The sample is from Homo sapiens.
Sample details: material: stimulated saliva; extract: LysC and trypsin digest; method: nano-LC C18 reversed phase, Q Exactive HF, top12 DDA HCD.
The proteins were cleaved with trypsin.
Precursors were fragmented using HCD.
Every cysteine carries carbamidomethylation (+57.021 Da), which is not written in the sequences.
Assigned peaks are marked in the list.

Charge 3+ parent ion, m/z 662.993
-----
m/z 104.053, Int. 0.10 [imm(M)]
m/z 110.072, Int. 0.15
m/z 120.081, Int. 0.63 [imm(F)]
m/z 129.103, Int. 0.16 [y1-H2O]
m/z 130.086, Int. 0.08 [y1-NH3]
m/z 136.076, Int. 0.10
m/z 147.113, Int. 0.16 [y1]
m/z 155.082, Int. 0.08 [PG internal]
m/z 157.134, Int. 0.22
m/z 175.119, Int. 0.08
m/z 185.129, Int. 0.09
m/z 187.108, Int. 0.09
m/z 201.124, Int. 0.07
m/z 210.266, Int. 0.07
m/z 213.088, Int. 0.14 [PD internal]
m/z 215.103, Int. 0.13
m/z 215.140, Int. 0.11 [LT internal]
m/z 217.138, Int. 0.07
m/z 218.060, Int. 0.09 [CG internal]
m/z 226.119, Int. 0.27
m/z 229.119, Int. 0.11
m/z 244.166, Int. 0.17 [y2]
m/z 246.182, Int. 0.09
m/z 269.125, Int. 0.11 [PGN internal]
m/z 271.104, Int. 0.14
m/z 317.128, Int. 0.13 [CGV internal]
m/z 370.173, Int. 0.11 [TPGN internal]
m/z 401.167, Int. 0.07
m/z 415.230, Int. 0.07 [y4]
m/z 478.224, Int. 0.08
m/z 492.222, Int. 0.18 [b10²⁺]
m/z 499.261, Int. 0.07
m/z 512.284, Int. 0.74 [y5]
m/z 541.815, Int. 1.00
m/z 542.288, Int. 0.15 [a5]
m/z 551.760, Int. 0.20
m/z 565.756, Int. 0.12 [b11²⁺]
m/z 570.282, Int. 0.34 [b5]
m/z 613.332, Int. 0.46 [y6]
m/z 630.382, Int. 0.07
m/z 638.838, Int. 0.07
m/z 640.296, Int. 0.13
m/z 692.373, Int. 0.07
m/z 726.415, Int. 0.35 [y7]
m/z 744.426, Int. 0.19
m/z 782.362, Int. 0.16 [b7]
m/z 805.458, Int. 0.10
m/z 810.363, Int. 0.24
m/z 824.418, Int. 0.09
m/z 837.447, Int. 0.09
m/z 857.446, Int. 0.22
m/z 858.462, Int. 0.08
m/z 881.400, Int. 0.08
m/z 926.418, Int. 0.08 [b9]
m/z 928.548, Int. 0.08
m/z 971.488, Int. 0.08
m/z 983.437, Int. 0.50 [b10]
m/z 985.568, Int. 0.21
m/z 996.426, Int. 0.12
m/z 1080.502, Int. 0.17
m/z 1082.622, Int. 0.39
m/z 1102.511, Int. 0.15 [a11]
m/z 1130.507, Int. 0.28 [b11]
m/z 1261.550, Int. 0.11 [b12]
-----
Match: PRCGVPDSGGFMLTPGNPK [firm]
Observed mass: 1985.957 Da | Stretches of unproven order: P1-V5, P6-D7, S8-G9, G16-N17